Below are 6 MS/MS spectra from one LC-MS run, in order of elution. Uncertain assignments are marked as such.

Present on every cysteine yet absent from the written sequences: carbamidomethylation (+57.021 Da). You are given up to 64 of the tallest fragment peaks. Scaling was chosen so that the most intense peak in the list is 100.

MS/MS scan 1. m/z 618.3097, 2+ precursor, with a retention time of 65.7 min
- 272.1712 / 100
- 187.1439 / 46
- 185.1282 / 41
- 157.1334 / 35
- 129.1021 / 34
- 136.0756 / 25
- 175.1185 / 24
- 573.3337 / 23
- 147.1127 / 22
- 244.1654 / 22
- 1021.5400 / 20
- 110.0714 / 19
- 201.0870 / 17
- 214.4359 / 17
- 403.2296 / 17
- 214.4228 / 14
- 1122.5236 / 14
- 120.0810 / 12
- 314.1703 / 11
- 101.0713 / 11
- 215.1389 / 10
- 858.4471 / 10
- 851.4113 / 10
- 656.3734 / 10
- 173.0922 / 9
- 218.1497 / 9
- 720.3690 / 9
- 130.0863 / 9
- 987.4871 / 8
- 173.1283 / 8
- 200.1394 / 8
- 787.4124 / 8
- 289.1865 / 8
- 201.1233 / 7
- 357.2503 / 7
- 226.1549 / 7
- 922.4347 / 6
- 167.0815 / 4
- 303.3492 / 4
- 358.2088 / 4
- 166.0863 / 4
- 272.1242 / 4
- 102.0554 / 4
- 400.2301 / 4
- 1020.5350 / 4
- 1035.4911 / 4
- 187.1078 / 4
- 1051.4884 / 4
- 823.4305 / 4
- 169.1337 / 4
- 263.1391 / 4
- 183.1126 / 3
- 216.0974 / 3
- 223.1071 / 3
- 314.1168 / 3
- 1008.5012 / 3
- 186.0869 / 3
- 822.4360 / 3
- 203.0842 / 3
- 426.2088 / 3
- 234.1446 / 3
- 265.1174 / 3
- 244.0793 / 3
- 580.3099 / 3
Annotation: y1 +K at 147.1127 | y2 +A at 218.1497 | y3 +A at 289.1865 | y4 +N at 403.2296 | y6 +GI at 573.3337 | y7 +M(+15.99) at 720.3690 | y8 +M at 851.4113 | y8 2+ at 426.2088 | y10 +EA at 1051.4884 | y11 +A at 1122.5236 | b2 +LA at 185.1282 | b3 +E at 314.1703 | y1-H2O at 129.1021 | y1-NH3 at 130.0863 | y2-H2O at 200.1394 | y2-NH3 at 201.1233 | y7-CH4SO at 656.3734 | y8-CH4SO at 787.4124 | y9-CH4SO at 858.4471 | y10-CH4SO at 987.4871 | a2 at 157.1334 | AEA internal at 272.1242 | immonium E at 102.0554
Interpretation: LAEAMM(+15.99)GINAAK [very high, 98%]
Intensity explained: 40%
Cleavages seen: 10 of 11
Termini: one end was not made by the enzyme

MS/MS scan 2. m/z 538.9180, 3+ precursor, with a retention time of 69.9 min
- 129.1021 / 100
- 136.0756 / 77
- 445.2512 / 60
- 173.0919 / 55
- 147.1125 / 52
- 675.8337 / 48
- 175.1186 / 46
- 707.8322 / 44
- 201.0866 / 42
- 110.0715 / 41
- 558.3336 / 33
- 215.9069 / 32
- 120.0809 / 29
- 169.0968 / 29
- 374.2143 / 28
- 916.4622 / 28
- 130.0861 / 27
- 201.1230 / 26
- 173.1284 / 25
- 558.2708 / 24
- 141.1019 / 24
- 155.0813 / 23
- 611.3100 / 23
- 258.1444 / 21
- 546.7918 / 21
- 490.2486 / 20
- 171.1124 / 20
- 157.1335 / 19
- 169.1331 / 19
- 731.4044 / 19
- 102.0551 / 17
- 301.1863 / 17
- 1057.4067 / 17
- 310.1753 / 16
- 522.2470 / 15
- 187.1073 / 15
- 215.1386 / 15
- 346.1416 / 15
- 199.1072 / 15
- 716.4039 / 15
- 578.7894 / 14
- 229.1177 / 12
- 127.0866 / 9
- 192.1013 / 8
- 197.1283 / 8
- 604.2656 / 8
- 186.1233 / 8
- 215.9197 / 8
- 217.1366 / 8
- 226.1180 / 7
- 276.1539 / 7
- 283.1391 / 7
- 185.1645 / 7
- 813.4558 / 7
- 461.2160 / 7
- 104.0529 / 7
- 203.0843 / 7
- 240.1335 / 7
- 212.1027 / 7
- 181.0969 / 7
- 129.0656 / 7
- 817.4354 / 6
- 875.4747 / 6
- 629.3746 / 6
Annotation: none
Interpretation: unidentified

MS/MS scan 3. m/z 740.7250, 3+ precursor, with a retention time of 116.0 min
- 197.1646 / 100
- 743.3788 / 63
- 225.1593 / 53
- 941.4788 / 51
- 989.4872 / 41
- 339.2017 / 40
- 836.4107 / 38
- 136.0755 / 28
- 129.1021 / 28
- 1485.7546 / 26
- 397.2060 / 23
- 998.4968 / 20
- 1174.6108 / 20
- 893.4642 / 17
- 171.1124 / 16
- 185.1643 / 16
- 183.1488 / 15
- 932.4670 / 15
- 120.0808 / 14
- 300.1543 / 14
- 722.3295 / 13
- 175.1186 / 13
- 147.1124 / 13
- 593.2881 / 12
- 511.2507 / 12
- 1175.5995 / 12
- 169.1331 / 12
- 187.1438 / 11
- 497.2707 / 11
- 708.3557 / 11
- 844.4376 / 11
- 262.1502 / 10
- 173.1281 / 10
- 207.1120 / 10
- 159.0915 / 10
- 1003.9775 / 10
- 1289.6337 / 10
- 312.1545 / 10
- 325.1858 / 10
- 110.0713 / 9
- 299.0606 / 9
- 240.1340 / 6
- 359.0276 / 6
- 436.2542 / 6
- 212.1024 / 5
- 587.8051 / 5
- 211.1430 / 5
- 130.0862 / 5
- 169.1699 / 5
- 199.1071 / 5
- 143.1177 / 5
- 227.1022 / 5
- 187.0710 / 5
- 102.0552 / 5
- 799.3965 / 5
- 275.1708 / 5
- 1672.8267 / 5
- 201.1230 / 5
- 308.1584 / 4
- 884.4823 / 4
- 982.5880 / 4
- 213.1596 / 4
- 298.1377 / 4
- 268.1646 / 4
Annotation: y1 +R at 175.1186 | y2 +S at 262.1502 | y5 +TTE at 593.2881 | y6 +E at 722.3295 | y8 +PI at 932.4670 | y9 +G at 989.4872 | y11 +GK at 1174.6108 | y11 2+ at 587.8051 | y12 +D at 1289.6337 | y14 +PV at 1485.7546 | y14 2+ at 743.3788 | y16 2+ +GE at 836.4107 | y18 2+ +PL at 941.4788 | y19 2+ +N at 998.4968 | b2 +(+26.02)-VV at 225.1593 | b3 +N at 339.2017 | b4 +P at 436.2542 | a2 at 197.1646 | LG-CO internal at 143.1177 | LG internal at 171.1124 | PL-CO internal at 183.1488 | GE internal at 187.0710 | EP-CO internal at 199.1071 | PL internal at 211.1430 | NP internal at 212.1024 | EP internal at 227.1022 | PLG internal at 268.1646 | LGE internal at 300.1543 | PVD internal at 312.1545 | NPL internal at 325.1858 | PLGE internal at 397.2060 | PVDGK internal at 497.2707 | immonium E at 102.0552
Interpretation: (+26.02)-VVNPLGEPVDGKGPIETTESR [moderate, 80%]

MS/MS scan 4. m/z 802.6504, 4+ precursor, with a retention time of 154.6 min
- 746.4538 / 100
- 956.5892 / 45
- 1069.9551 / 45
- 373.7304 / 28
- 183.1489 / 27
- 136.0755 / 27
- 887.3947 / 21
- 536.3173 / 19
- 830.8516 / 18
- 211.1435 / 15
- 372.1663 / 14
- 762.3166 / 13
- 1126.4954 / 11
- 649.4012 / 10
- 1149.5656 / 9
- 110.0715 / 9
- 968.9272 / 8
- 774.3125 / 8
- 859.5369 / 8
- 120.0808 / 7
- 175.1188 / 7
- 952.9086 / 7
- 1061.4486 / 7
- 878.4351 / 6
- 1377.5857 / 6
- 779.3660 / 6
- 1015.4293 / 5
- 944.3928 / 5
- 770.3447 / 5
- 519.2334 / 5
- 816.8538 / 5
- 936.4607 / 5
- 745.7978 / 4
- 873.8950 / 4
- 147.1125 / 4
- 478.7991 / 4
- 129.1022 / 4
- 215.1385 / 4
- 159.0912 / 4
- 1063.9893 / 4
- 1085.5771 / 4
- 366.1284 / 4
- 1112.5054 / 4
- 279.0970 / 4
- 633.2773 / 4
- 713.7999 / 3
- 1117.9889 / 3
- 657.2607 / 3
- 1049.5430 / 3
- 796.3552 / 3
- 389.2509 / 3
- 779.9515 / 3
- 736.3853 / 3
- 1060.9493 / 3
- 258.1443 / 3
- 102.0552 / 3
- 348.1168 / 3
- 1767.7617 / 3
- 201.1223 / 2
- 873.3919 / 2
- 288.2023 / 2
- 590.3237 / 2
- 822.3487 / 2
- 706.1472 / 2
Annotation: none
Interpretation: unknown

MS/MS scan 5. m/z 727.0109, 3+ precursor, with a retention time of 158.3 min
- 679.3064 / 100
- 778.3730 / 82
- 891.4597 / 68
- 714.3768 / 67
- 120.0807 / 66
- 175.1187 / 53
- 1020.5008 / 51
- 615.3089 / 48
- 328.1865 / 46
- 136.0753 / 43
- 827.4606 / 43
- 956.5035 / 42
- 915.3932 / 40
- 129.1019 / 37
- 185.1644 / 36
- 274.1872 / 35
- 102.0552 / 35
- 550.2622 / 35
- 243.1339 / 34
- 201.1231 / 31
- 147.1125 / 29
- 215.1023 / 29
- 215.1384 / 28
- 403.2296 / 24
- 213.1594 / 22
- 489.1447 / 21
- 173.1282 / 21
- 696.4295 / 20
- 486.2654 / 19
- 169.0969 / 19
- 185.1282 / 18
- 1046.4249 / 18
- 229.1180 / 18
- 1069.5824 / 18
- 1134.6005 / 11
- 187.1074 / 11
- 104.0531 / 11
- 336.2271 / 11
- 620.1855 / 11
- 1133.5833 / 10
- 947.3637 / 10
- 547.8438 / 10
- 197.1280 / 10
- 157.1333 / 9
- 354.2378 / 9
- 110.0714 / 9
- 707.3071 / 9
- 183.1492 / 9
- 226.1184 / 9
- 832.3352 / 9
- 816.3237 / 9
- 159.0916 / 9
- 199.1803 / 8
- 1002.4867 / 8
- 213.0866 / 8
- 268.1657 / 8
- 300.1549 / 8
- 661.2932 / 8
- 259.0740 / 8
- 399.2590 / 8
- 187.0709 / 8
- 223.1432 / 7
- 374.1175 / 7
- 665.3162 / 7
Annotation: none
Interpretation: none found

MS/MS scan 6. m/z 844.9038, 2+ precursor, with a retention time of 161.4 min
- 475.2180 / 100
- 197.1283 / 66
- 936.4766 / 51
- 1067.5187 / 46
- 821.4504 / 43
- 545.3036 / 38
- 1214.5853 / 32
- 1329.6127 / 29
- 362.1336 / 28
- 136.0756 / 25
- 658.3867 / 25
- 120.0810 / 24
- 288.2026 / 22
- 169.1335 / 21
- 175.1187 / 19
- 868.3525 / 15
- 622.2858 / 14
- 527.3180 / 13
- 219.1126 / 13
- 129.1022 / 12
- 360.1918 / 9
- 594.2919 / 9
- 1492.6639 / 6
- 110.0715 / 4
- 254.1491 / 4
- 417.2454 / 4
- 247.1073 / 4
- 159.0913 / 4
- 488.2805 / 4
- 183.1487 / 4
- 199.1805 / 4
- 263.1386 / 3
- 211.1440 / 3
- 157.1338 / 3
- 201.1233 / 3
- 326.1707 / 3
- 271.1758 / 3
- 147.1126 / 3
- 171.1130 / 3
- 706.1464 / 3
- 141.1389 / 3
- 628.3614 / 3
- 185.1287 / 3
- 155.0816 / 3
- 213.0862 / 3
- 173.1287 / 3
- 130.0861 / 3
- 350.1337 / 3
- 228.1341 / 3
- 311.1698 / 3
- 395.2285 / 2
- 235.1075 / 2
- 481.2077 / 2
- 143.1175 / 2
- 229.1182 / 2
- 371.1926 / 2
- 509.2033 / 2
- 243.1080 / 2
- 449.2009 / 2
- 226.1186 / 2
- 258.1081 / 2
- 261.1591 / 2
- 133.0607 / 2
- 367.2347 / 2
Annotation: y1 +R at 175.1187 | y2 +L at 288.2026 | y3 +E at 417.2454 | y4 +A at 488.2805 | y5 +G at 545.3036 | y6 +L at 658.3867 | y7 +Y at 821.4504 | y8 +D at 936.4766 | y9 +M at 1067.5187 | y10 +F at 1214.5853 | y11 +D at 1329.6127 | y12 +Y at 1492.6639 | b2 +(+26.02)-IG at 197.1283 | b3 +Y at 360.1918 | b4 +D at 475.2180 | b5 +F at 622.2858 | b7 +MD at 868.3525 | y2-NH3 at 271.1758 | a2 at 169.1335 | a5 at 594.2919 | LG-CO internal at 143.1175 | LG internal at 171.1130 | GAE internal at 258.1081 | LGAE internal at 371.1926 | DYLG internal at 449.2009 | immonium F at 120.0810 | immonium Y at 136.0756
Interpretation: (+26.02)-IGYDFMDYLGAELR [low, 45%]; else (+26.02)-LGYDFMDYLGAELR [low, 45%]

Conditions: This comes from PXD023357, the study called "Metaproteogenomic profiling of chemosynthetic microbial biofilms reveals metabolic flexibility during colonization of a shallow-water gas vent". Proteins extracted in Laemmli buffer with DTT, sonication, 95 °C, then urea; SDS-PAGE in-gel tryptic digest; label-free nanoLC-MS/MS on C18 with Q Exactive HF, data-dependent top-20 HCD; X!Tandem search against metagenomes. Sample conditions: organism: microbial mat metagenome (Epsilon- and Gammaproteobacteria); material: filamentous microbial biofilm; setting: shallow-water marine gas vent, about 3 m depth; extract: total protein, Laemmli buffer and urea, in-gel trypsin digest; method: label-free nanoLC-MS/MS, C18, Q Exactive HF, data-dependent acquisition. Digestion of the proteins employed trypsin.